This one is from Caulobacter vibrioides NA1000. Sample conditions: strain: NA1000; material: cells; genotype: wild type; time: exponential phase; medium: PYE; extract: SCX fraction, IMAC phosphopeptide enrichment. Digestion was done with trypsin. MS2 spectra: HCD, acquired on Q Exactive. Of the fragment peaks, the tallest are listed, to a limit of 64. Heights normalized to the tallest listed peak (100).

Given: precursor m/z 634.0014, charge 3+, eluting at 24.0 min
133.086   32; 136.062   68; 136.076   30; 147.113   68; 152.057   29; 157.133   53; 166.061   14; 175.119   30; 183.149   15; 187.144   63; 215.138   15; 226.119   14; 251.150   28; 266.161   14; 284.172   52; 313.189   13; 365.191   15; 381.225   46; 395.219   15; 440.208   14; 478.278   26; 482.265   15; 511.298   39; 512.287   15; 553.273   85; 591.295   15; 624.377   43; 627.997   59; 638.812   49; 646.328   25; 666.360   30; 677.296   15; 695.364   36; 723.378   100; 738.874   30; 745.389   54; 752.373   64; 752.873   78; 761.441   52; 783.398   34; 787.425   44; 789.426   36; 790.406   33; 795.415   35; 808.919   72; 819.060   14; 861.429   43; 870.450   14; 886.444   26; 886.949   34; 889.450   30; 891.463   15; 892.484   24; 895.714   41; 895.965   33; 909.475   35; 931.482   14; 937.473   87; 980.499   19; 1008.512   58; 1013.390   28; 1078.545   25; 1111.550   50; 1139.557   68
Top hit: (+27.99)-VRPGDLGVDAMHINLHK (about even, 60%)
Marked peaks: 147.11 (y1) | 511.30 (y4) | 624.38 (y5) | 761.44 (y6) | 892.48 (y7) | 482.27 (y8^2+) | 1078.55 (y9) | 284.17 (b2) | 381.23 (b3) | 553.27 (b5) | 666.36 (b6) | 723.38 (b7) | 937.47 (b9) | 1008.51 (b10) | 1139.56 (b11) | 638.81 (b12^2+) | 752.37 (b14^2+) | 808.92 (b15^2+) | 266.16 (b2-H2O) | 909.48 (a9) | 1111.55 (a11) | 628.00 (p-H2O^3+) | 251.15 (int(HI)) | 365.19 (int(HIN)) | 478.28 (int(HINL)) | 752.87 (b14^2+ 13C)